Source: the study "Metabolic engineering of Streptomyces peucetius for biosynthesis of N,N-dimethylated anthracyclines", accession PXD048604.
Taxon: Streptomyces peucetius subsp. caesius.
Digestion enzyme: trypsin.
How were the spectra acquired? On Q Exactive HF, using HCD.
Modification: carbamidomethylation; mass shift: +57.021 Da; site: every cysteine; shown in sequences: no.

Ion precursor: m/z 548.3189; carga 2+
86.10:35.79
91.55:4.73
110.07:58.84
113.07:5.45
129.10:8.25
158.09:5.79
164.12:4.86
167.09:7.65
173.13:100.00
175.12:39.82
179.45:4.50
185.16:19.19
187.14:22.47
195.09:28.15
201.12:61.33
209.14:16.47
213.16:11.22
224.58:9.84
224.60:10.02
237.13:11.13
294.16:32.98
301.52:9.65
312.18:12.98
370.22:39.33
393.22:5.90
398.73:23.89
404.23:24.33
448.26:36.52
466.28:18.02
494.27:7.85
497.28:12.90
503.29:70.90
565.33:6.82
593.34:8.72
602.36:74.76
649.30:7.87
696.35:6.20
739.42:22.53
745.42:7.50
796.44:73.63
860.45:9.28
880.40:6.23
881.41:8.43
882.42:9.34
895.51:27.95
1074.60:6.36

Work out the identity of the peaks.
y1 +R 175.12, y4 +SAA 404.23, y5 +V 503.29, y6 +V 602.36, y7 +H 739.42, y7++ 370.22, y8 +G 796.44, y8++ 398.73, y9 +V 895.51, y9++ 448.26, b2 +SL 201.12, b5 +VGH 494.27, b6 +V 593.34, y1-NH3 158.09, a2 173.13, a5 466.28, internal-GH-CO 167.09, internal-LV-CO 185.16, internal-GH 195.09, internal-HV-CO 209.14, internal-LV 213.16, internal-HV 237.13, internal-VGH 294.16, internal-VGHV 393.22, Imm-L/I 86.10, Imm-H 110.07

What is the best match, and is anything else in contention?
SLVGHVVSAAR
Confidence: 0.99

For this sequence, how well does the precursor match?
The calculated m/z equals 548.3171; accordingly, the error equals +3.3 ppm.

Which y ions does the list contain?
y1, y4, y5, y6, y7, y8 and y9.

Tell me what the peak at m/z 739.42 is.
m/z: 739.42 | Ion: y7 | Description: the last 7 residues (HVVSAAR), charge 1+

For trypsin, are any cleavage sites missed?
The peptide contains none.